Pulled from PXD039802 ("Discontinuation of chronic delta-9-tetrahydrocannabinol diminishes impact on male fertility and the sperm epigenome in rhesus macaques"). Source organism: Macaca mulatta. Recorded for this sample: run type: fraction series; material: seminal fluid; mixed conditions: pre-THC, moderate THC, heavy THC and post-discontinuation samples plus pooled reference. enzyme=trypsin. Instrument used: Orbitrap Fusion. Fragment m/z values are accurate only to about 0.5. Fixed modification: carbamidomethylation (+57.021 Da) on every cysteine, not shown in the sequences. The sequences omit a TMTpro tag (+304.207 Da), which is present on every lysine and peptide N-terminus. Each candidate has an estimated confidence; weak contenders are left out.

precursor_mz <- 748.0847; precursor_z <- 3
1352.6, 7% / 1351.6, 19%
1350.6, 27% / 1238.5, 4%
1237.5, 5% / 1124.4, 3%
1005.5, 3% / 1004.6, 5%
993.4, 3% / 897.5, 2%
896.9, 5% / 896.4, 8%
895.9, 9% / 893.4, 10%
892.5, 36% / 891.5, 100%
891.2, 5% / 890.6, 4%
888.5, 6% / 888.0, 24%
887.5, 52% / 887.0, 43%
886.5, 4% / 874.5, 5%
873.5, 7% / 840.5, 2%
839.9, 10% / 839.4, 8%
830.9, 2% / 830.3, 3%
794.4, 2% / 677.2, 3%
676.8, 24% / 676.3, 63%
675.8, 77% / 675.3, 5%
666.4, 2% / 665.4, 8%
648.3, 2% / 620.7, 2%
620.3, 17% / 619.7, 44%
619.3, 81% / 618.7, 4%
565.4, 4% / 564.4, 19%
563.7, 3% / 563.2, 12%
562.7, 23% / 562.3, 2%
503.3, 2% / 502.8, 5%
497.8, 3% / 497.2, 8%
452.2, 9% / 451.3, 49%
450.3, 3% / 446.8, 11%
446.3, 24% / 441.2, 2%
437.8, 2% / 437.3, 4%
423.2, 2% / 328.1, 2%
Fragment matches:
y_1 +K: 451.3
y_2 +L: 564.4
y_3 +T: 665.4
y_4 +E: 794.4
y_5 +P: 891.5
y_5^2+: 446.3
y_6 +L: 1004.6
y_6^2+: 502.8
b_6: 993.4
b_7 +M: 1124.4
b_7^2+: 562.7
b_8 +L: 1237.5
b_8^2+: 619.3
b_9 +L: 1350.6
b_9^2+: 675.8
b_13^2+: 895.9
y_5-H2O: 873.5
b_13-H2O^2+: 887.0
b_12^2+ or y_12^2+: 839.4
y_1 isotope: 452.2
y_3 isotope: 666.4
y_5 isotope: 892.5
y_6 isotope: 1005.5
b_8 isotope: 1238.5
b_9 isotope: 1351.6
Top hit: MEEVEAMLLPETLK picked at isotope +1 (high)
Formula: C87[13C]14H171N17[15N]4O30S2; Bond coverage: 8 of 13; Measured neutral mass: 2241.232 Da (M+1 peak); Residues whose order the peaks leave open: M1-A6